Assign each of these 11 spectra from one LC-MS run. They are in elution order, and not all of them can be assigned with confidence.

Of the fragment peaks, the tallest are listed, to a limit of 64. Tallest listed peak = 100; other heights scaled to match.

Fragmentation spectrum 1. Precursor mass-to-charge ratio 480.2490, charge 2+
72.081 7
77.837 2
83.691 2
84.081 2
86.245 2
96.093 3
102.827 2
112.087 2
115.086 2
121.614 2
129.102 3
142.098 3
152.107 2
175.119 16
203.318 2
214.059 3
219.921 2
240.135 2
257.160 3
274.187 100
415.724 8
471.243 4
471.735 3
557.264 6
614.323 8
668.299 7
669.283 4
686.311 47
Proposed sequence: GDRIDEVR (outside chance, 25%)
Observed mass: 958.483 Da
Identified fragments: 72.08 -> Imm-V, 112.09 -> Imm-R-NH3, 175.12 -> y1, 257.16 -> y2-NH3, 274.19 -> y2, 471.24 -> precursor-H2O^2, 471.74 -> precursor-NH3^2, 557.26 -> b5, 614.32 -> y5-NH3, 668.30 -> b6-H2O, 669.28 -> b6-NH3, 686.31 -> b6

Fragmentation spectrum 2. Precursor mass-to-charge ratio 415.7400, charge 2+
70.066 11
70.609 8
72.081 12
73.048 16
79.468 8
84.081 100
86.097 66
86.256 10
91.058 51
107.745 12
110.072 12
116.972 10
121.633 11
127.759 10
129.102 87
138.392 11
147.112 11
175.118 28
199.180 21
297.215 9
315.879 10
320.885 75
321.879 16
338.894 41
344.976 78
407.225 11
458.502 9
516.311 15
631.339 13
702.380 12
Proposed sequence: KADELVR (probable, 90%)
Share of listed intensity explained: 33% | Cleavages seen: 4 of 6 | Organism: Aspergillus brasiliensis | Observed mass: 829.465 Da | Stretches of unproven order: E4-V6
Identified fragments: 72.08 -> Imm-V, 84.08 -> Imm-K-NH3, 86.10 -> Imm-L/I, 175.12 -> y1, 407.23 -> precursor-NH3^2, 516.31 -> y4, 631.34 -> y5, 702.38 -> y6

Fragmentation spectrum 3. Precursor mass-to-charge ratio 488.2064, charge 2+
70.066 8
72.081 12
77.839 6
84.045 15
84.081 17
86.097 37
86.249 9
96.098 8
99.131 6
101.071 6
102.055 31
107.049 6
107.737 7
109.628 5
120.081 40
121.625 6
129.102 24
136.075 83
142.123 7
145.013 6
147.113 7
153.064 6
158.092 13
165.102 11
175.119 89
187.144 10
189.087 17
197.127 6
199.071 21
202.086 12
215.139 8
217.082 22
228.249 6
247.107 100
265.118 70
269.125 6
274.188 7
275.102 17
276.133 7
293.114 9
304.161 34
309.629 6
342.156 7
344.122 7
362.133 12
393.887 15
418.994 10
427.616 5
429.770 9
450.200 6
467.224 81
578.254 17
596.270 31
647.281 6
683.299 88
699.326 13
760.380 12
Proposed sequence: EYSEYER (probable, 85%)
Share of listed intensity explained: 58% | Cleavages seen: 5 of 6 | Organism: Aspergillus brasiliensis | Observed mass: 974.398 Da | Stretches of unproven order: E1-Y2
Identified fragments: 84.05 -> Imm-E-H2O, 102.06 -> a1, 136.08 -> Imm-Y, 158.09 -> y1-NH3, 175.12 -> y1, 189.09 -> int. SE-CO, 199.07 -> int. SE-H2O, 217.08 -> int. SE, 265.12 -> a2, 275.10 -> b2-H2O, 293.11 -> b2, 304.16 -> y2, 342.16 -> y5^2, 362.13 -> b3-H2O, 450.20 -> y3-NH3, 467.22 -> y3, 578.25 -> y4-H2O, 596.27 -> y4, 683.30 -> y5

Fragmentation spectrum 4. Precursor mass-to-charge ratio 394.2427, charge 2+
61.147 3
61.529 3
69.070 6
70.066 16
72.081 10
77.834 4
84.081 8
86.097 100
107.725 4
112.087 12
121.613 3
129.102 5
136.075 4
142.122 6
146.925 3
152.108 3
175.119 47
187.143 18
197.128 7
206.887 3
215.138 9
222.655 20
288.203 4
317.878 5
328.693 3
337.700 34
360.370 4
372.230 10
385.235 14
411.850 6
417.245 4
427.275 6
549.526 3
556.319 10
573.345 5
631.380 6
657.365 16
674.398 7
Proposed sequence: KTAAQLR (outside chance, 25%)
Observed mass: 786.471 Da
Identified fragments: 84.08 -> Imm-K-NH3, 86.10 -> Imm-L/I, 112.09 -> Imm-R-NH3, 175.12 -> y1, 288.20 -> y2, 372.23 -> b4, 385.24 -> precursor-H2O^2

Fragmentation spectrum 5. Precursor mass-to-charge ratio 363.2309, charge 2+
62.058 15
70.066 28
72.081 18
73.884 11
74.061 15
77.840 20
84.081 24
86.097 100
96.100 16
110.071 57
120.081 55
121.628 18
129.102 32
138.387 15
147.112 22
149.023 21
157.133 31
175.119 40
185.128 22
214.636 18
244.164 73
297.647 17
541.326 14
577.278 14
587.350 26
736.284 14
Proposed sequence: LATPVPK (uncertain, 40%)
Observed mass: 724.447 Da
Identified fragments: 70.07 -> Imm-P, 72.08 -> Imm-V, 74.06 -> Imm-T, 84.08 -> Imm-K-NH3, 86.10 -> Imm-L/I, 129.10 -> y1-H2O, 147.11 -> y1, 157.13 -> a2, 185.13 -> b2, 244.16 -> y2, 541.33 -> y5

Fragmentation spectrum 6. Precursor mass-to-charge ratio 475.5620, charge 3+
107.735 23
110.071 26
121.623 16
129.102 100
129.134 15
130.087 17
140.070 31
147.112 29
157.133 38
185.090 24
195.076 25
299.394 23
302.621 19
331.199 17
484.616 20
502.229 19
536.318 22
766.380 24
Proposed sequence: none found
Observed mass: 1423.664 Da

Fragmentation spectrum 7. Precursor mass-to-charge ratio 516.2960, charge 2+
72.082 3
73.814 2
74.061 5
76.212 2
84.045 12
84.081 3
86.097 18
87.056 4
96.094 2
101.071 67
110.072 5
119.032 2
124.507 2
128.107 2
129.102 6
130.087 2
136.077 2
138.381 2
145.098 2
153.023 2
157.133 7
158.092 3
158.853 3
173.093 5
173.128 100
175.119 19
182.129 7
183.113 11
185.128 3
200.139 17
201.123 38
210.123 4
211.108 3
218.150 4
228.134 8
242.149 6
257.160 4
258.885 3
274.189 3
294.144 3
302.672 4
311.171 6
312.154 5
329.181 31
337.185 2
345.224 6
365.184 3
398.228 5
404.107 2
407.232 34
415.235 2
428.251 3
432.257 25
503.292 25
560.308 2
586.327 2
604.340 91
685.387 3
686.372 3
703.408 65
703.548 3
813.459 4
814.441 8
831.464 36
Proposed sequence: VTQISLSAGR (favoured, 70%)
Observed mass: 1030.577 Da
Identified fragments: 72.08 -> Imm-V, 74.06 -> Imm-T, 84.05 -> Imm-Q-NH3, 86.10 -> Imm-L/I, 101.07 -> Imm-Q, 158.09 -> y1-NH3, 173.13 -> a2, 175.12 -> y1, 183.11 -> b2-H2O, 201.12 -> b2, 242.15 -> int. QI, 311.17 -> b3-H2O, 312.15 -> b3-NH3, 329.18 -> b3, 407.23 -> y8-H2O^2, 503.29 -> y5, 703.41 -> y7, 813.46 -> y8-H2O, 814.44 -> y8-NH3, 831.46 -> y8

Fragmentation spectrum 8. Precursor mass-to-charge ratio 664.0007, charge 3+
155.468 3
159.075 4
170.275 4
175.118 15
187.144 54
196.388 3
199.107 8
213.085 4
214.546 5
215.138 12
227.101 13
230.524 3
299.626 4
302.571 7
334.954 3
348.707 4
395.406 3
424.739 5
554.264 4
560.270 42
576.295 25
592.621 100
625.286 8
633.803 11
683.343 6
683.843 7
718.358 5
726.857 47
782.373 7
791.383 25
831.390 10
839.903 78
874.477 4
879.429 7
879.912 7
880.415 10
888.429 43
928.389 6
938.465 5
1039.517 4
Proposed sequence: unidentified
Observed mass: 1988.980 Da

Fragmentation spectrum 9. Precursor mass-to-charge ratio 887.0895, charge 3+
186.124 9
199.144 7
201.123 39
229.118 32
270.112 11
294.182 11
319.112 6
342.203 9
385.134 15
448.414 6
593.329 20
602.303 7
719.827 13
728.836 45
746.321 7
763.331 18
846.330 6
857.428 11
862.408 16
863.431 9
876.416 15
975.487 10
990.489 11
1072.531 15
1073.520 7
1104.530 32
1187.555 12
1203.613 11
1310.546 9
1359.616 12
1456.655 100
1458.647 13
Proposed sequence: no peptide assigned
Observed mass: 2658.247 Da

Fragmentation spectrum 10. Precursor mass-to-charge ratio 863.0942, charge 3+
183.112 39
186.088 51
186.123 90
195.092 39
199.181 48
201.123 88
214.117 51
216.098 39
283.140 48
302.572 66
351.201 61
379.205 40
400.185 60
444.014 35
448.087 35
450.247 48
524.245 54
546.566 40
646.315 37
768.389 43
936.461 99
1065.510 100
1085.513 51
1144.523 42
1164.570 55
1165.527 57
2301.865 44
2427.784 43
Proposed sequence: TTSGAPGPVPANATSNVEAEVLDSFR (uncertain, 60%)
Observed mass: 2586.261 Da
Identified fragments: 351.20 -> int. PGPV, 400.19 -> b5-H2O, 524.25 -> y4, 768.39 -> b9, 936.46 -> b11, 1065.51 -> y9, 1085.51 -> y21^2, 1164.57 -> y10

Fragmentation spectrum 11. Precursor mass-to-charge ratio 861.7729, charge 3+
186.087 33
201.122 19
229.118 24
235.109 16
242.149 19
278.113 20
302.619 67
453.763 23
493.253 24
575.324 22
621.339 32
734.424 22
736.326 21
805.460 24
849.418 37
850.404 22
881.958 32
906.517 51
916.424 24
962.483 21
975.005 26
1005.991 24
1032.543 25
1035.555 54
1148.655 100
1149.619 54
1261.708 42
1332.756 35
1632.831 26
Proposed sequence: unidentified
Observed mass: 2582.297 Da

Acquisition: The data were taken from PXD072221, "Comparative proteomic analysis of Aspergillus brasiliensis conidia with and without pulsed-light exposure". The material is from Aspergillus brasiliensis CBS 101740. Experimental condition: strain: CBS 101740; material: conidia; treatment: pulsed light; dose: 1.24 J/cm2. Digested with trypsin. Analysis was carried out on Q Exactive HF.